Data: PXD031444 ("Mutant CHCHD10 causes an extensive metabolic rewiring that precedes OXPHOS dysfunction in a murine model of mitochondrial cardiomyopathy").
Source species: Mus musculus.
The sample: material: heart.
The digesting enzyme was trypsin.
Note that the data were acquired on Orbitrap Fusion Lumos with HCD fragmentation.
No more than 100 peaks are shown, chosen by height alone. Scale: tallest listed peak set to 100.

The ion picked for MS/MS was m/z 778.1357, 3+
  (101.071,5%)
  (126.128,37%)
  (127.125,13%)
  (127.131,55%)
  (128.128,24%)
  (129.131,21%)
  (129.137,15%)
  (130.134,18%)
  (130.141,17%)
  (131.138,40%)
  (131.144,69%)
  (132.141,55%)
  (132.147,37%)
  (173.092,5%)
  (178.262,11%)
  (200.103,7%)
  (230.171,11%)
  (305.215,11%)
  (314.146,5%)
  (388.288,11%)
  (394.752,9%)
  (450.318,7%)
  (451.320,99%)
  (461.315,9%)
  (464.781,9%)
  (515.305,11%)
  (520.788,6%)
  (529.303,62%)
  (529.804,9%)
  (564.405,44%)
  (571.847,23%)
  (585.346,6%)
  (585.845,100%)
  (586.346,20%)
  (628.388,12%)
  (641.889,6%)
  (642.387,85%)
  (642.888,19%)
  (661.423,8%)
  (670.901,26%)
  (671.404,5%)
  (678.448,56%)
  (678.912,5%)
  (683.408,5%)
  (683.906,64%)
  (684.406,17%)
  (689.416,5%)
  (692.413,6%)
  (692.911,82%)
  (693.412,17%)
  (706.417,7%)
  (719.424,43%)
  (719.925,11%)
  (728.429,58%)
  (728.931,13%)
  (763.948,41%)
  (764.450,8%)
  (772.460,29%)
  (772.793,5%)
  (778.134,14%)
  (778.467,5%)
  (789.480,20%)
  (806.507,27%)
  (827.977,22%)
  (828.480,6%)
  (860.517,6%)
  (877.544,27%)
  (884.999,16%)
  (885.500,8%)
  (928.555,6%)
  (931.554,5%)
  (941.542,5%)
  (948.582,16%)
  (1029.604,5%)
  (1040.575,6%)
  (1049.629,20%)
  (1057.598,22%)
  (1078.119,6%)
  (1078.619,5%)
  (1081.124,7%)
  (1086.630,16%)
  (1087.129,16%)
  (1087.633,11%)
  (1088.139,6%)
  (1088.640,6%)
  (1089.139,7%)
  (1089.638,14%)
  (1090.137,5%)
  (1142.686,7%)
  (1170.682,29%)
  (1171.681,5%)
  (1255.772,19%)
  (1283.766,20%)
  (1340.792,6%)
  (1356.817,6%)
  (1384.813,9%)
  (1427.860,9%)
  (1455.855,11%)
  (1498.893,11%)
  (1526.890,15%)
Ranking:
#1 (+304.21)-RPQLEELITAAQNLK(+304.21) | firm
Modifications: a TMTpro tag on the N-terminus and a TMTpro tag on K15; Chemical formula: C91[13C]14H180N24[15N]4O30; Precursor mass error: +3.5 ppm; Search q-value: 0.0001; Source protein: Dystrophin (Dmd, P11531); Position in protein: 2517-2531; Species: Mus musculus; Neutral mass: 2331.385 Da; Residues the ladder does not order: P2-E5
Assigned peaks:
101.071 → immonium Q
126.128 → reporter ion
127.125 → reporter ion
127.131 → reporter ion
128.128 → reporter ion
129.131 → reporter ion
129.137 → reporter ion
130.134 → reporter ion
130.141 → reporter ion
131.138 → reporter ion
131.144 → reporter ion
132.141 → reporter ion
132.147 → reporter ion
173.092 → int. TA
200.103 → int. AQ
305.215 → intact tag
314.146 → int. AQN
451.320 → y1
461.315 → b1
464.781 → b5²⁺
520.788 → b6-NH3²⁺
529.303 → b6²⁺
529.804 → b6²⁺ iso1
564.405 → y2
585.845 → b7²⁺
586.346 → b7²⁺ iso1
642.387 → b8²⁺
642.888 → b8²⁺ iso1
661.423 → y3-NH3
678.448 → y3
683.906 → b9-H2O²⁺
684.406 → b9-H2O²⁺ iso1
692.911 → b9²⁺
693.412 → b9²⁺ iso1
719.424 → b10-H2O²⁺
719.925 → b10-H2O²⁺ iso1
728.429 → b10²⁺
728.931 → b10²⁺ iso1
763.948 → b11²⁺
764.450 → b11²⁺ iso1
772.460 → precursor-NH3³⁺
772.793 → precursor-NH3³⁺ iso1
778.134 → precursor³⁺
778.467 → precursor³⁺ iso1
789.480 → y4-NH3
806.507 → y4
827.977 → b12²⁺
828.480 → b12²⁺ iso1
860.517 → y5-NH3
877.544 → y5
884.999 → b13²⁺
885.500 → b13²⁺ iso1
928.555 → b5
931.554 → y6-NH3
941.542 → b14²⁺
948.582 → y6
1029.604 → a6
1040.575 → b6-NH3
1049.629 → y7
1057.598 → b6
1142.686 → a7
1170.682 → b7
1171.681 → b7 iso1
1255.772 → a8
1283.766 → b8
1356.817 → a9
1384.813 → b9
1427.860 → a10
1455.855 → b10
1498.893 → a11
1526.890 → b11